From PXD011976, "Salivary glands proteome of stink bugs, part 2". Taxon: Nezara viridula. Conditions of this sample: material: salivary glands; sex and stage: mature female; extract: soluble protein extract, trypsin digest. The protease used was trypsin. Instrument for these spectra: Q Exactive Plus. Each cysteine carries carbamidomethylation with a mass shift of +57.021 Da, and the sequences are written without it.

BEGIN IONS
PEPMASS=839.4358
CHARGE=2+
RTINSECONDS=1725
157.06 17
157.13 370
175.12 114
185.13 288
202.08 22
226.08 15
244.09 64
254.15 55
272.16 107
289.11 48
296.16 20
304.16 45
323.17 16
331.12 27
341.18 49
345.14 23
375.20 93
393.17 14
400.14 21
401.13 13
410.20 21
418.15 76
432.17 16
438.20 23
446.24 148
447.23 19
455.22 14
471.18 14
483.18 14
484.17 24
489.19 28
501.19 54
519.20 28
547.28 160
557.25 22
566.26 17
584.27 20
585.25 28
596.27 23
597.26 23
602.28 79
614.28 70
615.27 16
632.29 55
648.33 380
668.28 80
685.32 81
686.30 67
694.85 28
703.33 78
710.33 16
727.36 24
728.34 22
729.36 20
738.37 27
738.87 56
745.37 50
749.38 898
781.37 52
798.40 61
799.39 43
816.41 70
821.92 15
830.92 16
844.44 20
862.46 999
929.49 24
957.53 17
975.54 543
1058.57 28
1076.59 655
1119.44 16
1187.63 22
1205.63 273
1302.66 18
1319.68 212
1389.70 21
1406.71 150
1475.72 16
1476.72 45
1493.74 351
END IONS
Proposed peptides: {"AISSNETLLTTTAAER": "almost certain"}
Calculated monoisotopic mass: 1676.8581 Da
Explained intensity: 88%
Bond coverage: 14 of 15
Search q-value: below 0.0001
Source protein: serine--tRNA ligase (NEZAVI_LOCUS10648, A0A9P0HH46)
Residues: 200-215
Observed mass: 1676.857 Da
Residues the ladder does not order: A1-I2
Marked peaks: {"157.13": "a2", "175.12": "y1", "185.13": "b2", "202.08": "internal SN", "226.08": "internal NE-H2O", "244.09": "internal NE", "254.15": "b3-H2O", "272.16": "b3", "289.11": "internal SSN", "304.16": "y2", "331.12": "internal SNE", "341.18": "b4-H2O", "345.14": "internal NET", "375.20": "y3", "418.15": "internal SSNE", "432.17": "internal SNET", "446.24": "y4", "455.22": "b5-H2O", "547.28": "y5", "584.27": "b6-H2O", "585.25": "b6-NH3", "602.28": "b6", "648.33": "y6", "685.32": "b7-H2O", "686.30": "b7-NH3", "694.85": "y13-H2O++", "703.33": "b7", "738.37": "y14-H2O++", "738.87": "y14-NH3++", "749.38": "y7", "798.40": "b8-H2O", "816.41": "b8", "830.92": "prec-NH3++", "844.44": "y8-H2O", "862.46": "y8", "929.49": "b9", "957.53": "y9-H2O", "975.54": "y9", "1058.57": "y10-H2O", "1076.59": "y10", "1187.63": "y11-H2O", "1205.63": "y11", "1302.66": "y12-NH3", "1319.68": "y12", "1406.71": "y13", "1475.72": "y14-H2O", "1476.72": "y14-NH3", "1493.74": "y14"}